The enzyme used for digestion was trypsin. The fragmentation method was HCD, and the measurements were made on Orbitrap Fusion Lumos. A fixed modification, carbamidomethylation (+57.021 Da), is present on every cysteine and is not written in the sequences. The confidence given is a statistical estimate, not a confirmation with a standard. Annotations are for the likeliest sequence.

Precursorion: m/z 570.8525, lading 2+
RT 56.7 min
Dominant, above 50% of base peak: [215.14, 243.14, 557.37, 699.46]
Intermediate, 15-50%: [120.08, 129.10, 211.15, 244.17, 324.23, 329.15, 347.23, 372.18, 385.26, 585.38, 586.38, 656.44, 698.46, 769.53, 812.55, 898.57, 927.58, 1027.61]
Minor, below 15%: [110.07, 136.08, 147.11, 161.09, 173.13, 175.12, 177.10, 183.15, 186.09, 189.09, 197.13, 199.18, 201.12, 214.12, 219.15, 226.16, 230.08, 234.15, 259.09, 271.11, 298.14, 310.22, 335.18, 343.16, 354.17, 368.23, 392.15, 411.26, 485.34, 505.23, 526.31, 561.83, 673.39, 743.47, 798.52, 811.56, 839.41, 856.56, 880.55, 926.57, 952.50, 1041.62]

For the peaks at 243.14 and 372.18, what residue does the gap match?
Spacing 129.04 -> glutamate (E), residue mass 129.04.

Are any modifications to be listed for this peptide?
No, none.

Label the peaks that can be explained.
y1 (147.11) | y2 (234.15) | y3 (347.23) | y5 (557.37) | y6 (656.44) | y7 (769.53) | y8 (898.57) | y9 (1027.61) | b2 (243.14) | b3 (372.18) | y1-18 (129.10) | y8-18 (880.55) | b3-18 (354.17) | a2 (215.14) | int(IS-28) (173.13) | int(PI-28) (183.15) | int(VP) (197.13) | int(IS) (201.12) | int(PI) (211.15) | int(EE) (259.09) | int(IVP) (310.22) | int(PII) (324.23) | int(PIIS) (411.26)

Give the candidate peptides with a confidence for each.
LEEIVPIISK
Conf.: 0.99

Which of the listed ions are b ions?
b2 and b3.

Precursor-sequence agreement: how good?
Compared with the calculated m/z (570.8474), the error amounts to +9.0 ppm.